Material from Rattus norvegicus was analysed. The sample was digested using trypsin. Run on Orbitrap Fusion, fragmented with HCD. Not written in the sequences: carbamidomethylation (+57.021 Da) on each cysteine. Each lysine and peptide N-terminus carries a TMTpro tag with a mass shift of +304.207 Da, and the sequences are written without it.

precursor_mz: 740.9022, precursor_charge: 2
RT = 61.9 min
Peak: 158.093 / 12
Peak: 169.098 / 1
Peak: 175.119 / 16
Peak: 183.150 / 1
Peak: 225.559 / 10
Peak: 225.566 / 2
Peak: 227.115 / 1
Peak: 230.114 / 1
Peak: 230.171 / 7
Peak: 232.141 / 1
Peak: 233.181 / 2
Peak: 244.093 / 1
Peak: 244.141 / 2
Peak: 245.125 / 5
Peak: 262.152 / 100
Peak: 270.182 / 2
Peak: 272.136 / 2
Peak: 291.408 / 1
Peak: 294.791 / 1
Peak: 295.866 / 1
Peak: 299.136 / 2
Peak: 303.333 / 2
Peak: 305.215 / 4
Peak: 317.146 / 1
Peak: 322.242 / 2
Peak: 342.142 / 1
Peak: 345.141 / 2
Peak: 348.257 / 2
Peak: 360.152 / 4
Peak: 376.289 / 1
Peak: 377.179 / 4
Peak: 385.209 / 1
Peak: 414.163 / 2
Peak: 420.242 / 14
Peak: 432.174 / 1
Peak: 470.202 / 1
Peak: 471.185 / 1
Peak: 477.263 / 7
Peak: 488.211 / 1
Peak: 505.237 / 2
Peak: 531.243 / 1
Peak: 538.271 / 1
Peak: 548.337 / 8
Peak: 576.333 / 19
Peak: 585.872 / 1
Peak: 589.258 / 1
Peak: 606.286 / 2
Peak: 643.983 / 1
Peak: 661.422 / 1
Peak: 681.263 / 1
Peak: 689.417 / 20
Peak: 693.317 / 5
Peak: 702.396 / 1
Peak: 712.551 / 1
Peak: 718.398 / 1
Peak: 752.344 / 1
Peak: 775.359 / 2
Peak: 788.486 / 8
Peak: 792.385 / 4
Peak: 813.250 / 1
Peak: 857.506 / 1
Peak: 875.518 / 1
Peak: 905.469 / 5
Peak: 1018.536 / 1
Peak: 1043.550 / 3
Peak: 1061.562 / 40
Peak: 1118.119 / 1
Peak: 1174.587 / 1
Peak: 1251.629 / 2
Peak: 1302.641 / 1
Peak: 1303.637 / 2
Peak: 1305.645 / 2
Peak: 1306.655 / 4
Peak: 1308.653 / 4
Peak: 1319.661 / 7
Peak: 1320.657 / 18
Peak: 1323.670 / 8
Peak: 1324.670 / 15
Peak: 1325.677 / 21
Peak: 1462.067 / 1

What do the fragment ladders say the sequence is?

The 2+ precursor at m/z 740.9022 corresponds to a neutral mass of 1479.790 Da.

We read the y series from the C-terminus, starting from water plus a proton (19.018):
y1 175.119: +156.101 = R
y2 262.152: +87.033 = S
y3 377.179: +115.027 = D
y4 505.237: +128.058 = Q
y5 606.286: +101.049 = T
y6 693.317: +87.031 = S
y7 792.385: +99.068 = V
y8 905.469: +113.084 = L/I
y? 1061.562: +156.093 = a gap that may be R, or G + V (this step gives no order)
Delta mass, final y ion to intact peptide (MH+): 419.24 = D with the terminal +304.21

Here is the b series, read from the N-terminus and starting from a proton (1.007):
b1 420.242: +419.235 = D with the terminal +304.21
b2 477.263: +57.021 = G
b3 576.333: +99.070 = V
b4 689.417: +113.084 = L/I
b5 788.486: +99.069 = V
b6 875.518: +87.032 = S

Peptide match DGVLVSTQDSR; calc. mass 1479.785 Da. Note that the steps do not separate L from I.

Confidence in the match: 0.99
Labelled peaks: y1 at 175.12; y2 at 262.15; y3 at 377.18; y4 at 505.24; y5 at 606.29; y6 at 693.32; y7 at 792.39; y8 at 905.47; y10 at 1061.56; b1 at 420.24; b2 at 477.26; b3 at 576.33; b4 at 689.42; b5 at 788.49; b6 at 875.52; y1-NH3 at 158.09; y2-H2O at 244.14; y2-NH3 at 245.13; y3-NH3 at 360.15; y4-NH3 at 488.21; y5-NH3 at 589.26; y7-NH3 at 775.36; y10-H2O at 1043.55; b6-H2O at 857.51; a3 at 548.34; a4 at 661.42; internal TQ at 230.11; internal QD at 244.09; internal GVL at 270.18; internal STQ-H2O at 299.14; internal STQ at 317.15; internal TQD at 345.14; internal STQD at 432.17; cleaved tag at 305.22